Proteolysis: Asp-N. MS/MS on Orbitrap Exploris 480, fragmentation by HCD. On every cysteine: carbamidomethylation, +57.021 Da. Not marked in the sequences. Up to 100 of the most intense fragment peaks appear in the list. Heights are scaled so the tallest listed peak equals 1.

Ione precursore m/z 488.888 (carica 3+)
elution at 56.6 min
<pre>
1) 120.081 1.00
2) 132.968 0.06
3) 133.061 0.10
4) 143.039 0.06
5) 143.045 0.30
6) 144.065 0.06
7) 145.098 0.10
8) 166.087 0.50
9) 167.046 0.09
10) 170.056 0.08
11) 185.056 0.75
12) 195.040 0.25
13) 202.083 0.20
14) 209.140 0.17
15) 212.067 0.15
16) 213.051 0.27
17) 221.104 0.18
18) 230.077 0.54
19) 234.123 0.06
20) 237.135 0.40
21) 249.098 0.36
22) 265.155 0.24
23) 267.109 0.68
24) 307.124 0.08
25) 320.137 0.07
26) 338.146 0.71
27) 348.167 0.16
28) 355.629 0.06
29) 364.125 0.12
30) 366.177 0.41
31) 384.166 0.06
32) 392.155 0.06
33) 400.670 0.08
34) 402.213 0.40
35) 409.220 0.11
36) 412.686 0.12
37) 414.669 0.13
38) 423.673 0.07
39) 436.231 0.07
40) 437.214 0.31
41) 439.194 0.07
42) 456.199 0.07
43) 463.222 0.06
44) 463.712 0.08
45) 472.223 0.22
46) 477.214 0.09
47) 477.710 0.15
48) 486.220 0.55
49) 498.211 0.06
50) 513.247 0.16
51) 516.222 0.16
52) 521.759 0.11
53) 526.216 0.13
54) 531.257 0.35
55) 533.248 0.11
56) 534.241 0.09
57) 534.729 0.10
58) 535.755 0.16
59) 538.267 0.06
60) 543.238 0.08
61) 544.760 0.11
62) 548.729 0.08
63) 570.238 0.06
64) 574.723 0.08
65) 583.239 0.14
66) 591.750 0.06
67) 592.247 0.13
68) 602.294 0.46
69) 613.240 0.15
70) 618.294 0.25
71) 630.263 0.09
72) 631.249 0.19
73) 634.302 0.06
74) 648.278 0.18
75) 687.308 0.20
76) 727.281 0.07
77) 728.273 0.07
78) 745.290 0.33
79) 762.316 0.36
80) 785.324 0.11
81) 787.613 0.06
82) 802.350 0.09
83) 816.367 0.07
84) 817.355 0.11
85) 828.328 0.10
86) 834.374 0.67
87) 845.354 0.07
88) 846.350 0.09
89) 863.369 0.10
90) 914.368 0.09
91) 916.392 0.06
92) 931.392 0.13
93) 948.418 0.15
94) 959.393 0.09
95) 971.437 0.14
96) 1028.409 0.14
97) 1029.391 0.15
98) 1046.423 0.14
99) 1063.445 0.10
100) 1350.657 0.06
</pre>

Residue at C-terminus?
Phenylalanine, i.e. F.

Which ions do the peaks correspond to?
m/z 120.081: immonium F
m/z 166.087: y(1)
m/z 202.083: a(2)
m/z 212.067: b(2)-18
m/z 213.051: b(2)-17
m/z 230.077: b(2)
m/z 265.155: y(2)
m/z 320.137: int. AEH-18
m/z 338.146: int. AEH
m/z 348.167: int. EHV-18
m/z 366.177: int. EHV
m/z 402.213: y(3)
m/z 423.673: b(7)-17^2
m/z 437.214: int. AEHV
m/z 439.194: int. TAEH
m/z 513.247: y(4)-18
m/z 516.222: b(4)-17
m/z 531.257: y(4)
m/z 533.248: b(4)
m/z 535.755: y(9)-18^2
m/z 544.760: y(9)^2
m/z 591.750: b(10)-18^2
m/z 592.247: b(10)-17^2
m/z 602.294: y(5)
m/z 618.294: y(10)^2
m/z 630.263: b(5)-18
m/z 631.249: b(5)-17
m/z 648.278: b(5)
m/z 745.290: b(6)-17
m/z 762.316: b(6)
m/z 845.354: b(7)-18
m/z 863.369: b(7)
m/z 916.392: b(8)-18
m/z 1046.423: b(9)-17
m/z 1063.445: b(9)

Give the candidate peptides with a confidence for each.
{"DNFRDNTAEHVF": "secure"}

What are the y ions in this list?
y1, y2, y3, y4, y5, y9 and y10.